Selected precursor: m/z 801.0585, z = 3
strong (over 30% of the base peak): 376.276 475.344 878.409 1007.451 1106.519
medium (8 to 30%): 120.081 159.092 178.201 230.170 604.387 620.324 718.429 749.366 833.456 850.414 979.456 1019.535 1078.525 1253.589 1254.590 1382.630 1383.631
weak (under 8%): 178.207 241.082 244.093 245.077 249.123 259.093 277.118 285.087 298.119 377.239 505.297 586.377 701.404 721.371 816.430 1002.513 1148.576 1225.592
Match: [TMT6plex]-FQDEEEVFEWN[Deamidated]NEVK[TMT6plex] (95%)
PTMs: a TMT 6/10/11-plex tag on the N-terminus, deamidation on N11 and a TMT 6/10/11-plex tag on K15
Elemental formula: C103[13C]8H159N21[15N]2O36
Error: +0.4 ppm
Matched intensity: 95%
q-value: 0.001
Protein match: Alpha-aminoadipic semialdehyde dehydrogenase (Aldh7a1, Q9DBF1)
Species: Mus musculus
Precursor neutral mass: 2400.154 Da
Order not fixed by the main ion series: none
Assignments: immonium F at 120.08, immonium W at 159.09, tag ion at 230.17, internal EE-H2O at 241.08, internal QD at 244.09, internal DE at 245.08, internal FE-CO at 249.12, internal EE at 259.09, internal FE at 277.12, y1 at 376.28, b1 at 377.24, y2 at 475.34, b2 at 505.30, y3-H2O at 586.38, y3 at 604.39, b3 at 620.32, y4-NH3 at 701.40, y4 at 718.43, a4 at 721.37, b4 at 749.37, y5-NH3 at 816.43, y5 at 833.46, a5 at 850.41, b5 at 878.41, a6 at 979.46, y6-NH3 at 1002.51, b6 at 1007.45, y6 at 1019.54, a7 at 1078.53, b7 at 1106.52, y7 at 1148.58, a8 at 1225.59, b8 at 1253.59, b8 13C at 1254.59, b9 at 1382.63, b9 13C at 1383.63

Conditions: The biological material was derived from Mus musculus. Recorded for this sample: run type: fraction series; material: liver; genotype: Hlcs floxed; time: 24 h fasted; tmt mix: eGFP-injected control and iCre-injected Hlcs liver knockout; fraction: 20. enzyme=trypsin. Which instrument and fragmentation? Orbitrap Fusion Lumos and HCD.